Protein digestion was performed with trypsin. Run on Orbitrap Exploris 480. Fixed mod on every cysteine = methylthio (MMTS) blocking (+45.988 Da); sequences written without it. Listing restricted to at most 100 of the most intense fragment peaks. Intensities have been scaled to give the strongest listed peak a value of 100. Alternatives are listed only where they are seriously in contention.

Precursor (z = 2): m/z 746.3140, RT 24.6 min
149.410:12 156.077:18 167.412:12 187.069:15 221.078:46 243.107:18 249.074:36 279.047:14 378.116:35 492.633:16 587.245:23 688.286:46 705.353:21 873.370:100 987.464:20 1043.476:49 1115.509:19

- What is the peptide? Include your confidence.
  VCEAGLGQTSQESH
Conf.: 0.99

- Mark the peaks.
  873.370 → y8
1043.476 → y10
221.078 → a2
688.286 → y6
249.074 → b2
378.116 → b3
587.245 → y5
156.077 → y1
243.107 → y2
279.047 → int CE

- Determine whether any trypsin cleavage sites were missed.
  Missed sites: 0.

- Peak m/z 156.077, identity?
  Peak m/z 156.077 -> y1: the last residue (H), charge 1+.

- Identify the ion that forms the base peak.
  You are looking at y8 at m/z 873.370, which corresponds to the last 8 residues (GQTSQESH), charge 1+.